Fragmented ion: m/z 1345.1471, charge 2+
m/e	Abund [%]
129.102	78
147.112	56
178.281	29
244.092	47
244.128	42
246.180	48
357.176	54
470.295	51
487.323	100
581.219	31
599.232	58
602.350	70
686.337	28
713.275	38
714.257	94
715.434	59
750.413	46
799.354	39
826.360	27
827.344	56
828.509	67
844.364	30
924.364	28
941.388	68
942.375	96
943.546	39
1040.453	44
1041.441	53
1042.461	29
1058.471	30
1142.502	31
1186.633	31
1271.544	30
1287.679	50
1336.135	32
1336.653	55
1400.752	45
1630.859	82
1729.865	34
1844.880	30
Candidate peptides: {"QEDKDDLDVTELTNEDLLDQLVK picked at isotope +1": "85%"}
Mods: none; Elemental formula: C113H186N28O47; Monoisotopic mass: 2687.3025 Da; Matched intensity: 82%; Bond coverage: 12 of 22; Measured neutral mass: 2688.280 Da (M+1 peak)
Matched peaks:
* 129.10 = y1-H2O+
* 147.11 = y1+
* 244.09 = internal NE
* 244.13 = internal DK
* 246.18 = y2+
* 357.18 = internal LDQ
* 470.30 = y4-NH3+
* 487.32 = y4+
* 599.23 = b5-NH3+
* 602.35 = y5+
* 713.28 = b6-H2O+
* 714.26 = b6-NH3+
* 715.43 = y6+
* 826.36 = b7-H2O+
* 827.34 = b7-NH3+
* 828.51 = y7+
* 844.36 = b7+
* 941.39 = b8-H2O+
* 942.38 = b8-NH3+
* 943.55 = y8+
* 1040.45 = b9-H2O+
* 1041.44 = b9-NH3+
* 1058.47 = b9+
* 1142.50 = b10-NH3+
* 1186.63 = y10+
* 1271.54 = b11-NH3+
* 1287.68 = y11+
* 1336.14 = p-NH3++
* 1400.75 = y12+
* 1630.86 = y14+

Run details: The proteins were cleaved with trypsin. Precursors were fragmented using HCD; instrument: Orbitrap Fusion Lumos.